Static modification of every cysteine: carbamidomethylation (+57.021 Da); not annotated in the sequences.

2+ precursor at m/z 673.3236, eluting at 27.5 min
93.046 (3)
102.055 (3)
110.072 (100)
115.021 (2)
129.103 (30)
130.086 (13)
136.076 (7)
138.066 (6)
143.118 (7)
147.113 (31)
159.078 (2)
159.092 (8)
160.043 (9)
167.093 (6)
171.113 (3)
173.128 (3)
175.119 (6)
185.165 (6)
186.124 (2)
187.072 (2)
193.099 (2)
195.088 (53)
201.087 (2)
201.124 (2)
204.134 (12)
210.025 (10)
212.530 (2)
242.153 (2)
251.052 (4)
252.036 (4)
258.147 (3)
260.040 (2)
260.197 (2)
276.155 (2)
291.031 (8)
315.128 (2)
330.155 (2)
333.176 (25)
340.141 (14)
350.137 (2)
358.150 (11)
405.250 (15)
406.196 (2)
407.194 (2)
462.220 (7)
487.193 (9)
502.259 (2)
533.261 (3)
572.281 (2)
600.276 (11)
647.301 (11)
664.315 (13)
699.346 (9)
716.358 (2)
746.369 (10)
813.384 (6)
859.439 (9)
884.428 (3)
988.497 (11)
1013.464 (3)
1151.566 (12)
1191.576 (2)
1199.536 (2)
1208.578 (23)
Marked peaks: none
Best candidate: no confident match
Precursor neutral mass: 1344.633 Da

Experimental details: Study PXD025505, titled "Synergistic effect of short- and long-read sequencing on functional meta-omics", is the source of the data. Conditions of this sample: organism: human gut metagenome; material: feces; clinical group: healthy; extract: protein fraction from sequential DNA/RNA/protein extraction, in-gel tryptic digest. Enzyme used for proteolysis: trypsin. Note that the instrument was Q Exactive HF.